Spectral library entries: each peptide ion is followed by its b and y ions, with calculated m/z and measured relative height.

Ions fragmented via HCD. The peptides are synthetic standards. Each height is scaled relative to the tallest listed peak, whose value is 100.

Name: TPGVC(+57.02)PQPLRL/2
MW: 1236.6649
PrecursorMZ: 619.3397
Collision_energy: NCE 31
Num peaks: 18
199.108 14 b2
256.129 26 b3
288.203 5 y2
355.198 22 b4
362.229 4 y6++
401.287 1 y3
442.245 14 y7++
498.340 22 y4
515.228 14 b5
553.792 6 b10++
568.816 88 y10++
626.398 4 y5
723.451 100 y6
740.340 5 b7
883.482 81 y7
982.550 9 y8
1039.572 36 y9
1136.625 3 y10

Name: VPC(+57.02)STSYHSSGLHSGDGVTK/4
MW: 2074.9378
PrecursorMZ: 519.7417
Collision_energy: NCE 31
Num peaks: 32
147.113 29 y1
197.128 12 b2
248.160 19 y2
305.163 5 y9+++
357.159 3 b3
400.698 15 y8++
404.250 14 y4
427.878 12 y13+++
466.700 3 b8++
482.232 9 y14+++
511.243 23 y15+++
519.277 100 y5
529.267 10 y11++
544.925 4 y16+++
572.783 42 y12++
573.936 20 y17+++
577.246 5 b17+++
582.243 6 b11++
627.279 56 y18+++
638.785 7 b12++
641.313 29 y13++
659.630 54 y19+++
663.331 42 y7
722.844 7 y14++
766.360 9 y15++
800.390 10 y8
816.884 16 y16++
860.400 21 y17++
865.365 8 b17++
940.416 12 y18++
1057.527 5 y11
1144.559 5 y12

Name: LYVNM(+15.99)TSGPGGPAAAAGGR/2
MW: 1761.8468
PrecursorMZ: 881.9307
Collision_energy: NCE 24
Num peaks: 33
175.119 5 y1
232.140 6 y2
277.155 23 b2
289.162 24 y3
360.199 23 y4
376.223 5 b3
431.236 24 y5
490.266 6 b4
502.273 14 y6
573.310 3 y7
637.301 13 y15++
637.301 13 b5
670.363 21 y8
694.323 38 y16++
727.385 18 y9
738.349 7 b6
743.857 32 y17++
784.406 4 y10
825.381 11 b7
825.389 11 y18++
881.459 100 y11
938.480 56 y12
1025.512 42 y13
1036.477 3 b10
1093.498 6 b11
1126.560 31 y14
1261.588 4 b13
1273.595 10 y15
1332.625 6 b14
1387.638 13 y16
1403.662 8 b15
1474.699 5 b16
1486.707 3 y17

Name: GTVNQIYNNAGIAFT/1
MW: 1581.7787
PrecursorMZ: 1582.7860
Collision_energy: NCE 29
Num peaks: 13
372.188 12 b4
500.246 55 b5
613.330 72 b6
776.394 47 b7
890.437 31 b8
970.463 56 y9
1004.480 36 b9
1075.517 100 b10
1132.538 53 b11
1211.605 39 y11
1245.622 57 b12
1316.659 22 b13
1463.728 17 b14

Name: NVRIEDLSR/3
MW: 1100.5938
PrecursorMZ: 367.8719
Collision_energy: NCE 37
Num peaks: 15
175.119 57 y1
185.614 1 b3++
188.121 1 y3++
214.119 2 b2
262.151 100 y2
370.220 10 b3
375.235 70 y3
444.749 13 y7++
483.304 1 b4
490.262 40 y4
494.283 6 y8++
612.346 1 b5
619.305 11 y5
727.373 2 b6
732.389 8 y6

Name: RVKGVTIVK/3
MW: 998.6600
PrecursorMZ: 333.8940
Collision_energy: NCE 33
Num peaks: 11
147.113 100 y1
221.150 26 b4++
246.181 71 y2
256.177 26 b2
359.265 12 y3
384.272 41 b3
441.293 38 b4
460.313 38 y4
540.362 26 b5
641.409 19 b6
754.493 9 b7